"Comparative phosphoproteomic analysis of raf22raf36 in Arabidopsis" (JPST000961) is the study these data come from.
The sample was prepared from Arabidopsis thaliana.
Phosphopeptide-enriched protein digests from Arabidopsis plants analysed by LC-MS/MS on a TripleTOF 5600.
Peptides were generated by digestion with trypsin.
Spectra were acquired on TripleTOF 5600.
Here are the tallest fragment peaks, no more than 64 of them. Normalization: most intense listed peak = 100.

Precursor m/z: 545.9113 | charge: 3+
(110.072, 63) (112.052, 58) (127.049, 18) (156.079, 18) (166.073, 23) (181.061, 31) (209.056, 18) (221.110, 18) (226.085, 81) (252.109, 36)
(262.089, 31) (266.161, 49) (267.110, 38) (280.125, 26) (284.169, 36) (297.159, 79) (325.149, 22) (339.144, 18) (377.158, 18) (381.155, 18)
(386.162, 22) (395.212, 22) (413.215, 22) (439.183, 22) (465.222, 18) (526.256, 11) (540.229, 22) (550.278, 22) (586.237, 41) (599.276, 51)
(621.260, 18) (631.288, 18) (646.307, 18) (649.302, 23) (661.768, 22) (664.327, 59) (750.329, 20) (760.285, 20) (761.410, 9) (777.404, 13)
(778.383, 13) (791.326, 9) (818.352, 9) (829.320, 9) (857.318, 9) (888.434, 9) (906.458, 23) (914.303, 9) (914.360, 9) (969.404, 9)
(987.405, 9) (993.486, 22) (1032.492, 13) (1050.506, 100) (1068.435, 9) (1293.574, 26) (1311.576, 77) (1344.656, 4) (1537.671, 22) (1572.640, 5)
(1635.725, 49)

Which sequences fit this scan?
[Gln->pyro-Glu]-QNVNM[Oxidation]GSEINHEHK
Confidence: 99%
Other contenders: none

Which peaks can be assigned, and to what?
y9 at 1050.506, b2 at 226.085, a3 at 297.159, y11 at 1311.576, H immonium at 110.072, y5 at 664.327, y10(2+) at 599.276, y2-H2O at 266.161, p at 1635.725, b5 at 586.237, HE internal at 267.110, NH internal at 252.109, y2 at 284.169, NM[Oxidation] internal at 262.089, y11-H2O at 1293.574, y7 at 906.458, b3 at 325.149, y3-H2O at 395.212, b4 at 439.183, p-NH3(3+) at 540.229, y4 at 550.278, y8 at 993.486, y3 at 413.215, b2-NH3 at 209.056, NHE internal at 381.155, y5-H2O at 646.307, y6 at 777.404, y9-H2O at 1032.492, y7-H2O at 888.434, b10-H2O at 1068.435